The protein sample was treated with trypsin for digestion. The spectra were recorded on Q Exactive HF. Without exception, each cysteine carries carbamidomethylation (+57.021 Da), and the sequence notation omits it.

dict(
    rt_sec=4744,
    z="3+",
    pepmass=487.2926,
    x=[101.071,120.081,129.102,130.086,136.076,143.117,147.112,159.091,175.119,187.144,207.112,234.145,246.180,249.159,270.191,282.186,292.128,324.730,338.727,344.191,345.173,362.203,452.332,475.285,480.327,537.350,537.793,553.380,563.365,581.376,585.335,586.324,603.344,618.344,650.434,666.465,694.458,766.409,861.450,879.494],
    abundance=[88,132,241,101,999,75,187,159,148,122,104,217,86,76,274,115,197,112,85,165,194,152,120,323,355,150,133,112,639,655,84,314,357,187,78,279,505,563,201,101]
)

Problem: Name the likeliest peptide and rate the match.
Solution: RLPLTLYQIQSK
Probability correct: 0.99
Alternative assignments: none in contention

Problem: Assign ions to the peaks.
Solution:
101.071,imm Q
129.102,y1-H2O
130.086,y1-NH3
136.076,imm Y
147.112,y1
175.119,b3-H2O++
234.145,y2
270.191,b2
282.186,b5-H2O++
292.128,internal YQ
338.727,b6-H2O++
344.191,y3-H2O
345.173,y3-NH3
362.203,y3
452.332,a4
475.285,y4
480.327,b4
553.380,a5
563.365,b5-H2O
581.376,b5
585.335,y5-H2O
586.324,y5-NH3
603.344,y5
666.465,a6
694.458,b6
766.409,y6
879.494,y7

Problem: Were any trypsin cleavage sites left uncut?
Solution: After R1; 1 in total.

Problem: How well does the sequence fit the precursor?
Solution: Calculated m/z: 487.2926; error: +0.1 ppm.

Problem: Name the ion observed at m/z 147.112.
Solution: The ion at m/z 147.112 is y1, corresponding to the last residue (K), charge 1+.